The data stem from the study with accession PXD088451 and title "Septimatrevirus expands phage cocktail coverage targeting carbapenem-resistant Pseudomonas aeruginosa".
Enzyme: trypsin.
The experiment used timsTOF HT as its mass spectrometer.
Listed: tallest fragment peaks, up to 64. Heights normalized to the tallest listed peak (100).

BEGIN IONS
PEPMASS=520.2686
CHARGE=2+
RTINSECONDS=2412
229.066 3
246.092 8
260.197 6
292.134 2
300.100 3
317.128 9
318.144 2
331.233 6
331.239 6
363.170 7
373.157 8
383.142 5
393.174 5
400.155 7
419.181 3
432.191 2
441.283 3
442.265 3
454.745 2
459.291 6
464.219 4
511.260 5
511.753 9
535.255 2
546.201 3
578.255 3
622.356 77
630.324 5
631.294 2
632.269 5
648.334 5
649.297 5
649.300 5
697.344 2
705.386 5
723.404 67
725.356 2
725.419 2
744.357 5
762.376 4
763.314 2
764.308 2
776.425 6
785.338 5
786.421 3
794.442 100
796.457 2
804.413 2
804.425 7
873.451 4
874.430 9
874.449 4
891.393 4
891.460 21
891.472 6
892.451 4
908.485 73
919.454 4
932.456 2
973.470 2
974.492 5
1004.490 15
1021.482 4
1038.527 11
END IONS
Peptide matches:
1) MNATYQALK - firm
Chemical formula: C45H74N12O14S; Precursor mass error: +5.6 ppm; Share of listed intensity explained: 70%; Backbone bonds with an ion: 7 of 8; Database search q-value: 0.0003; Protein: Phage protein (A0A6M4BD45); Stretches of unproven order: L8-K9
Labelled peaks:
229.066	b2-NH3
246.092	b2
260.197	y2
300.100	b3-NH3
317.128	b3
331.233	y3
363.170	int(YQA)
393.174	int(TYQ)
441.283	y4-H2O
442.265	y4-NH3
454.745	y8^2
459.291	y4
511.260	prec-H2O^2
511.753	prec-NH3^2
622.356	y5
705.386	y6-H2O
723.404	y6
763.314	b7-NH3
776.425	y7-H2O
794.442	y7
891.460	y8-NH3
908.485	y8